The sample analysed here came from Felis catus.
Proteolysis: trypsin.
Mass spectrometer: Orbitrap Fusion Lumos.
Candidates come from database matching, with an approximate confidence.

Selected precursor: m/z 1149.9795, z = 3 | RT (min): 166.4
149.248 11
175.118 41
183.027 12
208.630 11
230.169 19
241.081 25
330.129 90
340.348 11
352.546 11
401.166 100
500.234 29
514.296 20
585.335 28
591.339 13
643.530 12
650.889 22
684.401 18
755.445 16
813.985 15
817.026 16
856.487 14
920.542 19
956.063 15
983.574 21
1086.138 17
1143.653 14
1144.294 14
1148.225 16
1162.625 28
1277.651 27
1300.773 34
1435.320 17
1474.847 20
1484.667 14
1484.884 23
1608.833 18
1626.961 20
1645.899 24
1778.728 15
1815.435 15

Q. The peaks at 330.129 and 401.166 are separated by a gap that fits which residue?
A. A gap of 71.037 fits alanine (A), residue mass 71.037.

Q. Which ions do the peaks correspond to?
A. {"y1": 175.118, "y4": 514.296, "y5": 585.335, "y6": 684.401, "y7": 755.445, "y8": 856.487, "y10": 1300.773, "y10(2+)": 650.889, "y12": 1484.884, "y14": 1626.961, "y14(2+)": 813.985, "y17(2+)": 920.542, "y18(2+)": 956.063, "y20(2+)": 1086.138, "y21(2+)": 1143.653, "y25(2+)": 1474.847, "b3": 330.129, "b4": 401.166, "b5": 500.234, "b9": 1162.625, "b10": 1277.651, "b13": 1608.833, "b2-18": 241.081, "precursor-17(3+)": 1144.294, "tag ion": 230.169}

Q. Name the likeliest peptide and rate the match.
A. (+42.01)-TDAAVSFAK(+229.16)DFLAGGVAAAISK(+229.16)TAVAPIER (99%)

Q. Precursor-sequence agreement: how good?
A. Error -0.4 ppm vs. calculated m/z 1149.9799.

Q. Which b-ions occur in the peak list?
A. b3, b4, b5, b9, b10 and b13.